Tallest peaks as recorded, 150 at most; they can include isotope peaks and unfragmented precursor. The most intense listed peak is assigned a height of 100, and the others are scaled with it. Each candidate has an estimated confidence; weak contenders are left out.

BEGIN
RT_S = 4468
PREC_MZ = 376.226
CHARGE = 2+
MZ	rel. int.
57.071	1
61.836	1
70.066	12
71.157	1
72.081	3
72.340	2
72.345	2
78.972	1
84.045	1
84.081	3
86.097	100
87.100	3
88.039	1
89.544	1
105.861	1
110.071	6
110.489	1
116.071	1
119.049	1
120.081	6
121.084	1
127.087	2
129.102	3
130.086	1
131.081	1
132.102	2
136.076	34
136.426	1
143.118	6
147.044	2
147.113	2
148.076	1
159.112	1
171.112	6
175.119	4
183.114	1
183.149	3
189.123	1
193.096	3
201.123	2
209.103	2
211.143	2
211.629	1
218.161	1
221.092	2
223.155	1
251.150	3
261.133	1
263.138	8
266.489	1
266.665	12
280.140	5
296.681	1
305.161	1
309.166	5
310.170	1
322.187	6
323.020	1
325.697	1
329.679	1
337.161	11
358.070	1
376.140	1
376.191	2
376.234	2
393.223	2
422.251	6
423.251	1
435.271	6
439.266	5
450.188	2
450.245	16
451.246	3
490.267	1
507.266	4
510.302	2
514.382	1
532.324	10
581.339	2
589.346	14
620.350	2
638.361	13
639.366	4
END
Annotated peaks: 86.097 -> immonium L/I, 87.100 -> immonium L/I isotope, 110.071 -> immonium H, 132.102 -> y1, 143.118 -> a2, 171.112 -> b2, 189.123 -> y2, 209.103 -> AH internal, 223.155 -> HL-CO internal, 251.150 -> HL internal, 280.140 -> AAH internal, 322.187 -> AHL internal, 337.161 -> GAAH internal, 393.223 -> AAHL internal, 422.251 -> a5, 423.251 -> a5 isotope, 439.266 -> y4, 450.245 -> b5, 451.246 -> b5 isotope, 510.302 -> y5, 581.339 -> y6, 620.350 -> b7, 638.361 -> y7, 639.366 -> y7 isotope
Proposed sequence: LGAAHLGL (0.99)
Mods: none
Intensity explained: 54%
Bonds covered: 7 of 7
Neutral mass: 750.437 Da
Specificity: one end was not made by the enzyme
Order taken from the database: none

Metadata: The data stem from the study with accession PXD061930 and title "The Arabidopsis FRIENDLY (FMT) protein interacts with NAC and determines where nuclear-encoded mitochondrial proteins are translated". Sample source (organism): Arabidopsis thaliana. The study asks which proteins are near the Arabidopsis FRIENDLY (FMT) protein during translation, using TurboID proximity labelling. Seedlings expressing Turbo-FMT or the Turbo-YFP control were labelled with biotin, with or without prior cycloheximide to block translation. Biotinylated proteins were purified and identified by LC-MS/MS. Seedlings grown 8 days in liquid medium, labelled 6 h with 100 µM biotin (optionally 1 h cycloheximide pre-treatment); streptavidin purification of biotinylated proteins, on-bead trypsin digestion; EASY-nLC 1000 with Q Exactive Plus. Experimental condition: material: seedlings; time: 8 days growth, 6 h biotin labelling; medium: liquid medium; extract: streptavidin-purified biotinylated proteins, on-bead trypsin digest. The peptides come from proteins digested with trypsin. Acquisition was done on Q Exactive Plus.